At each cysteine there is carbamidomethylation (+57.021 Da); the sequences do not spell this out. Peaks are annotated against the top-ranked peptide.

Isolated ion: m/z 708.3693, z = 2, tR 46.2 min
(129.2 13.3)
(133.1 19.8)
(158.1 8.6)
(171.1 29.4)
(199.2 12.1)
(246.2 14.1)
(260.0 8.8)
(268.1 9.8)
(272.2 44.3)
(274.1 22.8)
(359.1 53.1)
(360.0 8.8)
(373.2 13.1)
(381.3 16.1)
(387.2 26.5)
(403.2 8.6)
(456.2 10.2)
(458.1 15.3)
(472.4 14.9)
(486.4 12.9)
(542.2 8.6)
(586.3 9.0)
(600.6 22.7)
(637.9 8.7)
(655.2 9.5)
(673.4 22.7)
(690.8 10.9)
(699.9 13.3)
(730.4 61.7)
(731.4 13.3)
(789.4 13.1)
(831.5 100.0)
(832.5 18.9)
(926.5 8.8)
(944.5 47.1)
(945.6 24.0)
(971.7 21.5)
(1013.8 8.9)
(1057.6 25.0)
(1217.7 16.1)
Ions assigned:
- 272.2: y2 +PR
- 586.3: y5 +QGE
- 673.4: y6 +S
- 730.4: y7 +G
- 831.5: y8 +T
- 944.5: y9 +L
- 1057.6: y10 +L
- 1217.7: y11 +C
- 199.2: b2 +VV
- 359.1: b3 +C
- 472.4: b4 +L
- 158.1: y1-NH3
- 926.5: y9-H2O
- 171.1: a2
- 360.0: b3 13C
- 731.4: y7 13C
- 832.5: y8 13C
- 945.6: y9 13C
Matches:
  VVCLLTGSQGEPR | firm, 99%
Modifications: only the fixed ones; Mass error: +0.1 ppm; Cleavages seen: 8 of 12; Observed mass: 1414.724 Da

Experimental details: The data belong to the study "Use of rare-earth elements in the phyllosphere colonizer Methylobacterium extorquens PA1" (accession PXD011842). This sample is of Methylorubrum extorquens PA1 origin. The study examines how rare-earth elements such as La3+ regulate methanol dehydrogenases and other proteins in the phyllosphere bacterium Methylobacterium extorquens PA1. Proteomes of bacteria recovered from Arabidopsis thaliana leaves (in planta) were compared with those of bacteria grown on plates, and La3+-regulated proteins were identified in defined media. Sample conditions: strain: PA1; material: bacterial cells; setting: in planta (Arabidopsis thaliana phyllosphere). The proteins were cleaved with trypsin. Fragment spectra were generated by HCD and measured on Orbitrap Fusion. Fragment m/z values are accurate only to about 0.5.